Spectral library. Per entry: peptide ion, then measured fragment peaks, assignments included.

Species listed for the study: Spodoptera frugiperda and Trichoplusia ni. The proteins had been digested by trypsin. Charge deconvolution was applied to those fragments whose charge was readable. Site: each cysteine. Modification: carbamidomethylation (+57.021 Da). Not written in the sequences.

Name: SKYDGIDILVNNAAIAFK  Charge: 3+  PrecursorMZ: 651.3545
Masse 129.10 Int. 14 (y1-H2O)
Masse 130.09 Int. 3 (y1-NH3)
Masse 147.11 Int. 8 (y1)
Masse 178.23 Int. 4
Masse 185.17 Int. 5
Masse 199.18 Int. 3
Masse 201.12 Int. 5 (internal ID-CO)
Masse 214.12 Int. 5 (internal VN)
Masse 216.13 Int. 8 (b2)
Masse 229.09 Int. 6 (internal NN)
Masse 229.12 Int. 5 (internal ID)
Masse 256.17 Int. 5 (internal AAI)
Masse 257.12 Int. 4 (internal NAA)
Masse 294.18 Int. 17 (y2)
Masse 300.13 Int. 7 (internal NNA)
Masse 327.20 Int. 3 (internal LVN)
Masse 336.12 Int. 5 (internal YDG)
Masse 341.02 Int. 4
Masse 342.20 Int. 4 (internal IDI)
Masse 354.14 Int. 5
Masse 355.07 Int. 11
Masse 359.03 Int. 22
Masse 365.22 Int. 33 (y3)
Masse 371.17 Int. 13 (internal NNAA)
Masse 390.18 Int. 3 (b7 2+)
Masse 401.17 Int. 4 (internal DGID)
Masse 429.09 Int. 15
Masse 441.25 Int. 3
Masse 467.23 Int. 3
Masse 478.30 Int. 21 (y4)
Masse 484.25 Int. 7
Masse 494.23 Int. 8 (b4)
Masse 538.27 Int. 5
Masse 549.34 Int. 26 (y5)
Masse 551.25 Int. 5 (b5)
Masse 555.29 Int. 5
Masse 564.23 Int. 8
Masse 566.29 Int. 3
Masse 620.38 Int. 23 (y6)
Masse 636.33 Int. 7 (a6)
Masse 664.33 Int. 20 (b6)
Masse 677.31 Int. 4
Masse 702.36 Int. 4 (b13 2+)
Masse 717.39 Int. 3 (y7-NH3)
Masse 734.42 Int. 29 (y7)
Masse 761.35 Int. 6 (b7-H2O)
Masse 777.41 Int. 6
Masse 779.36 Int. 94 (b7)
Masse 831.44 Int. 18 (y8-NH3)
Masse 847.43 Int. 3
Masse 848.46 Int. 92 (y8)
Masse 859.43 Int. 9
Masse 864.45 Int. 17 (a8)
Masse 874.43 Int. 13 (b8-H2O)
Masse 892.44 Int. 100 (b8)
Masse 930.50 Int. 19 (y9-NH3)
Masse 947.53 Int. 63 (y9)
Masse 958.52 Int. 5
Masse 977.53 Int. 7 (a9)
Masse 987.51 Int. 7 (b9-H2O)
Masse 1005.52 Int. 54 (b9)
Masse 1043.59 Int. 4 (y10-NH3)
Masse 1060.61 Int. 14 (y10)
Masse 1104.59 Int. 4 (b10)
Conf.: high, 99%

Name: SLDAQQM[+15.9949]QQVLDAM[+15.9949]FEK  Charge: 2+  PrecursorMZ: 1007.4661
Masse 120.42 Int. 13
Masse 124.40 Int. 15
Masse 147.11 Int. 19 (y1)
Masse 147.42 Int. 26
Masse 157.73 Int. 16
Masse 168.23 Int. 16
Masse 173.13 Int. 31 (a2)
Masse 276.10 Int. 20 (internal QM[+15.9949])
Masse 287.34 Int. 16
Masse 297.17 Int. 22
Masse 316.15 Int. 76 (b3)
Masse 404.16 Int. 24 (internal QQM[+15.9949])
Masse 423.22 Int. 53 (y3)
Masse 479.01 Int. 23
Masse 570.25 Int. 35 (y4)
Masse 577.29 Int. 32 (y5-CH4SO)
Masse 641.30 Int. 74 (y5)
Masse 692.33 Int. 23 (y6-CH4SO)
Masse 756.32 Int. 72 (y6)
Masse 805.40 Int. 29
Masse 869.41 Int. 100 (y7)
Masse 904.47 Int. 38
Masse 968.48 Int. 70 (y8)
Masse 1207.57 Int. 32 (y10-NH3)
Masse 1224.60 Int. 26 (y10)
Masse 1307.64 Int. 38 (y11-CH4SO)
Masse 1879.10 Int. 21
Masse 1989.44 Int. 50
Conf.: high, 99%